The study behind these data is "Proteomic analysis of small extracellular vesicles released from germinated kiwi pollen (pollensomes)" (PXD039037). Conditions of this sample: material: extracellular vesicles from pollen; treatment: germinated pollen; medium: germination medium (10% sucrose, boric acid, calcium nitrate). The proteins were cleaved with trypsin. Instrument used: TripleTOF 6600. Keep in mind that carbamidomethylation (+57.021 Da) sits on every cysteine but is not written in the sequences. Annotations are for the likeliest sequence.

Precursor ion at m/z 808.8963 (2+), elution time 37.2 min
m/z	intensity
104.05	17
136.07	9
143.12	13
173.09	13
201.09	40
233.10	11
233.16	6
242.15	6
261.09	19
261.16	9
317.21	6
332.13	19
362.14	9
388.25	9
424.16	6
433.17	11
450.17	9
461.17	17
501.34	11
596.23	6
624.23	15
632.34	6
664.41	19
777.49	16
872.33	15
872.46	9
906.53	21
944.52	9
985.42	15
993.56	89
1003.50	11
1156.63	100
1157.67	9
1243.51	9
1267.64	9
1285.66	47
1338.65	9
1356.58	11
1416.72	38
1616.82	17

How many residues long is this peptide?
Residues: 14.

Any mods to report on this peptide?
No, none.

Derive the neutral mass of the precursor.
Using (m/z − 1.00728) × 2, the mass is 1615.778 Da.

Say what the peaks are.
y3	317.21
y4	388.25
y5	501.34
y6	664.41
y7	777.49
y8	906.53
y9	993.56
y10	1156.63
y11	1285.66
y12	1416.72
b2	201.09
b3	332.13
b4	461.17
b5	624.23
y11-H2O	1267.64
a2	173.09
a4	433.17
int. LAG	242.15
int. MEY	424.16
imm(M)	104.05

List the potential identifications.
AEMEYSELYLAGLK
Assignment confidence: very strong, 99%

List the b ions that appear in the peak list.
b2, b3, b4 and b5.